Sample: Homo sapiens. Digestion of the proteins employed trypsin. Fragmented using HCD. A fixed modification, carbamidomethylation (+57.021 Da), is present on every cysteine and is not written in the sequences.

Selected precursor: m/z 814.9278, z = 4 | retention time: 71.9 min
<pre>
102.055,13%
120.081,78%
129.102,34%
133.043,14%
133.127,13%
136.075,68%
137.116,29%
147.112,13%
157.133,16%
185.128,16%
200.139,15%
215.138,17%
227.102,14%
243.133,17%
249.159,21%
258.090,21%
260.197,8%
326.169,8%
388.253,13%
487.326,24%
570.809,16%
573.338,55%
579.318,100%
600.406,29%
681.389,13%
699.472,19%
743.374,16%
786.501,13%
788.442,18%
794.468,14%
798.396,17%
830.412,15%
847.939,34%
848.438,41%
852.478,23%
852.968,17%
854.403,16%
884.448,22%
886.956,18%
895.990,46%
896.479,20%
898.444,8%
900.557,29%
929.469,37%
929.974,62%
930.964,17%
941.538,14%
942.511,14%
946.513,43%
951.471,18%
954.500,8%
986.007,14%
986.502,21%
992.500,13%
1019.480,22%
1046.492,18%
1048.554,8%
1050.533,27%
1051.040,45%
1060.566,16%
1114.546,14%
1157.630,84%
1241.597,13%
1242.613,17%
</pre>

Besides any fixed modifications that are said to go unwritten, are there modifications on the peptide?
No reportable modification.

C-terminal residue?
Lysine, written K.

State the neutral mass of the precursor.
3255.682 Da, obtained as 4 × (m/z − 1.00728).

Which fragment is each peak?
147.112 = y1 +K, 260.197 = y2 +I, 388.253 = y3 +Q, 487.326 = y4 +V, 600.406 = y5 +I, 699.472 = y6 +V, 786.501 = y7 +S, 900.557 = y8 +N, 1060.566 = y9 +C, 1157.630 = y10 +P, 579.318 = y10++, 200.139 = b2 +KA, 681.389 = b7, 794.468 = b8 +L, 954.500 = b9 +C, 798.396 = b15++, 847.939 = b16++ +V, 929.469 = b17++ +Y, 986.007 = b18++ +I, 1050.533 = b19++ +E, 129.102 = y1-H2O, 570.809 = y10-NH3++, 886.956 = y15-H2O++, 215.138 = int. IE-CO, 227.102 = int. PE, 243.133 = int. IE, 258.090 = int. PC, 326.169 = int. PEV, 102.055 = imm. E, 133.043 = imm. C(cam), 136.075 = imm. Y, 848.438 = b16++ M+1, 929.974 = b17++ M+1, 986.502 = b18++ M+1, 1051.040 = b19++ M+1

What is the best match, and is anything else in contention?
KAPPSSILCGTEKPEVYIEPCNSVIVQIK - 99%

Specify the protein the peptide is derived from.
DNA ligase 4 (LIG4, P49917), residues 532 to 560.